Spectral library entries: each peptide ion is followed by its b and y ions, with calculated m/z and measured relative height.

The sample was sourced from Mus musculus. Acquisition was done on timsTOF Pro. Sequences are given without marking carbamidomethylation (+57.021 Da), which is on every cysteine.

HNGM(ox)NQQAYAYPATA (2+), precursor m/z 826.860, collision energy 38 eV
359.193	100 "y4"
522.256	73 "y5"
593.293	19 "y6"
756.356	16 "y7"
826.326	27 "b7"
827.393	70 "y8"
897.363	29 "b8"
955.452	12 "y9"
1060.427	11 "b9"

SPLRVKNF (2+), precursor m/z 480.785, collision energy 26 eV
408.224	93 "y3"
454.277	86 "b4"
507.293	61 "y4"
553.346	100 "b5"
663.394	64 "y5"
681.441	79 "b6"
776.478	53 "y6"
795.484	31 "b7"
873.531	56 "y7"

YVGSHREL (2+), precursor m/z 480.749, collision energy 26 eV
320.160	10 "b3"
407.193	15 "b4"
417.246	16 "y3"
544.251	10 "b5"
554.305	12 "y4"
641.337	7 "y5"
698.358	100 "y6"
700.353	13 "b6"
797.426	24 "y7"

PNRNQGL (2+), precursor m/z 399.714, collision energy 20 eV
317.182	11 "y3"
368.204	29 "b3"
482.247	15 "b4"
587.326	13 "y5"
610.306	33 "b5"
667.327	26 "b6"
701.369	100 "y6"

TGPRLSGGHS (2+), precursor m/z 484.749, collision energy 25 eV
300.130	21 "y3"
357.152	12 "y4"
412.230	23 "b4"
444.184	15 "y5"
612.346	11 "b6"
669.368	23 "b7"
726.389	100 "b8"
810.422	35 "y8"
867.443	28 "y9"

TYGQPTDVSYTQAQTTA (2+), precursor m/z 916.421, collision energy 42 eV
322.140	67 "b3"
420.209	35 "y4"
450.198	64 "b4"
491.246	26 "y5"
547.251	43 "b5"
619.305	45 "y6"
648.299	23 "b6"
720.352	46 "y7"
763.326	54 "b7"
862.394	100 "b8"
883.416	15 "y8"
949.426	40 "b9"
970.448	72 "y9"
1069.516	31 "y10"

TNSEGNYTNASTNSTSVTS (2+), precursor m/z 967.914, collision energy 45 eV
306.166	85 "y3"
393.198	75 "y4"
432.173	85 "b4"
494.246	52 "y5"
581.278	79 "y6"
603.237	64 "b6"
695.321	97 "y7"
766.300	100 "b7"
796.368	93 "y8"
867.348	64 "b8"
883.400	15 "y9"
981.391	54 "b9"
1052.428	98 "b10"
1068.480	59 "y11"